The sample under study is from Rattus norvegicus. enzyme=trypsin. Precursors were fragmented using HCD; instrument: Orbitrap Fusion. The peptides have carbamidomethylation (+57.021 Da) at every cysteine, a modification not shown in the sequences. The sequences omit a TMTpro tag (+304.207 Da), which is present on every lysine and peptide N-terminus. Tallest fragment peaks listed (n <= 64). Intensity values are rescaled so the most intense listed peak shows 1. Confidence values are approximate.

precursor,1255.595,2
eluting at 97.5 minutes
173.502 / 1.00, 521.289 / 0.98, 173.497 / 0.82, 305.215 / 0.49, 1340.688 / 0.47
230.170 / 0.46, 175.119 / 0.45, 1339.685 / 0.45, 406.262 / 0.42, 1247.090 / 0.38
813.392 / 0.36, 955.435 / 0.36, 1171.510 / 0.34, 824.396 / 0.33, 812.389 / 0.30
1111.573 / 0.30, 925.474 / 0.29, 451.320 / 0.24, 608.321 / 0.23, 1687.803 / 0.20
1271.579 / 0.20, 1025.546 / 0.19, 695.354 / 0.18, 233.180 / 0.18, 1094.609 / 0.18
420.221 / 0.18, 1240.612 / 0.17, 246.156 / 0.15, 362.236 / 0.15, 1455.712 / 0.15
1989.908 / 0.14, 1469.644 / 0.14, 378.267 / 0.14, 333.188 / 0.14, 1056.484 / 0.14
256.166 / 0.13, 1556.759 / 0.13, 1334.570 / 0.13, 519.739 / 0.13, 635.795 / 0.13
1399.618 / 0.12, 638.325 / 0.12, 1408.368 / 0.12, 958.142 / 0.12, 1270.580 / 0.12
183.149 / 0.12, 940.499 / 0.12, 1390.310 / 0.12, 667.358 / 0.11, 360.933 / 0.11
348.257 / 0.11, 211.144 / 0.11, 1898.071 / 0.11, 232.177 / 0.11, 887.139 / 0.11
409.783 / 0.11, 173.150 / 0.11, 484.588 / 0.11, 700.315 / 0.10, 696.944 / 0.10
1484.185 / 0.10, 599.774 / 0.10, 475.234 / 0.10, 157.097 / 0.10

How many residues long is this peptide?
It has 21 residues.

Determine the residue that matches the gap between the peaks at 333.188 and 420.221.
A difference of 87.033 is observed; it matches serine (S), residue mass 87.032.

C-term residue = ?
Arginine, R.

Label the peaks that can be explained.
| m/z | ion |
|---|---|
| 521.29 | b(2) |
| 305.22 | tag ion |
| 1340.69 | y(13) isotope |
| 175.12 | y(1) |
| 1339.69 | y(13) |
| 406.26 | b(1) |
| 1247.09 | parent-NH3++ |
| 955.44 | b(6) |
| 1171.51 | b(8) |
| 824.40 | b(5) |
| 812.39 | y(8) |
| 1111.57 | y(11) |
| 925.47 | y(9) |
| 608.32 | b(3) |
| 695.35 | b(4) |
| 420.22 | y(4) |
| 1240.61 | y(12) |
| 246.16 | y(2) |
| 1989.91 | y(19) |
| 378.27 | a(1) |
| 333.19 | y(3) |
| 1056.48 | b(7) |
| 1399.62 | b(10) |
| 638.33 | y(6) |
| 1270.58 | b(9) |
| 667.36 | a(4) |

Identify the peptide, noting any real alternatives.
TDSSEMTDVESVISSFASSAR (99%)

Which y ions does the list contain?
y1, y2, y3, y4, y6, y8, y9, y11, y12, y13 and y19.